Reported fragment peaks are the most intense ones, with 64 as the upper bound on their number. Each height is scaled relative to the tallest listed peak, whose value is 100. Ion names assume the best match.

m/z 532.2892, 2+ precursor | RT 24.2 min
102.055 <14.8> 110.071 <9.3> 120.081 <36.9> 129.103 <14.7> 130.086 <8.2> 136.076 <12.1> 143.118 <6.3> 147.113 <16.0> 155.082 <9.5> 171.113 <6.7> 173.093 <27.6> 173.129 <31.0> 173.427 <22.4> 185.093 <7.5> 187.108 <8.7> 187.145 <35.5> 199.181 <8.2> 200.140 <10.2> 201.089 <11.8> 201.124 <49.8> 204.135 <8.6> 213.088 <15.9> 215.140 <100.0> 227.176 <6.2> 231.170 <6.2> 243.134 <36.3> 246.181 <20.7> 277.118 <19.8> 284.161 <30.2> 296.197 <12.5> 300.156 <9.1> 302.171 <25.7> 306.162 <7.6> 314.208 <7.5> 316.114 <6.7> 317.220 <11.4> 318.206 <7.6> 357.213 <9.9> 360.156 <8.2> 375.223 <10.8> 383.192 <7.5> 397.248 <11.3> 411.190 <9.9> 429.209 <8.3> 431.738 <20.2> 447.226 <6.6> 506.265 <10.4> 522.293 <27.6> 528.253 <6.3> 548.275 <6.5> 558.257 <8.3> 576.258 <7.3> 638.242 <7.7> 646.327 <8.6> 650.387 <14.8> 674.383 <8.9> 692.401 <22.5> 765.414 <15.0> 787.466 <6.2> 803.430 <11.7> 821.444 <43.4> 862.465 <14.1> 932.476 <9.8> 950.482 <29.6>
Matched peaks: [(147.11, "y_1"), (246.18, "y_2"), (375.22, "y_3"), (522.29, "y_4"), (692.40, "y_6"), (821.44, "y_7"), (950.48, "y_8"), (243.13, "b_2"), (129.10, "y_1-H2O"), (130.09, "y_1-NH3"), (357.21, "y_3-H2O"), (674.38, "y_6-H2O"), (803.43, "y_7-H2O"), (932.48, "y_8-H2O"), (411.19, "b_4-H2O"), (215.14, "a_2"), (300.16, "internal-EGI"), (316.11, "internal-EEG"), (447.23, "internal-EGIF"), (102.06, "immonium E"), (120.08, "immonium F")]
Peptide matches: {"IEEGIFEVK": "near certain, 99%"}
Calculated monoisotopic mass: 1062.5597 Da; Mass error: +3.9 ppm; Matched intensity: 44%; Cleavages seen: 7 of 8; Neutral mass: 1062.564 Da; Peptide ends: one end was not made by the enzyme; Stretches of unproven order: G4-I5

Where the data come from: Organism(s): Arabidopsis thaliana. Sample conditions: strain: T87 cell line; material: cultured cells; genotype: stably expressing 3xFLAG-10xHis-NRPE1 and GFP; extract: anti-FLAG affinity purified Pol V complex; medium: JPL3 medium. The protease used was trypsin. The instrument was Q Exactive, and the fragmentation method was HCD.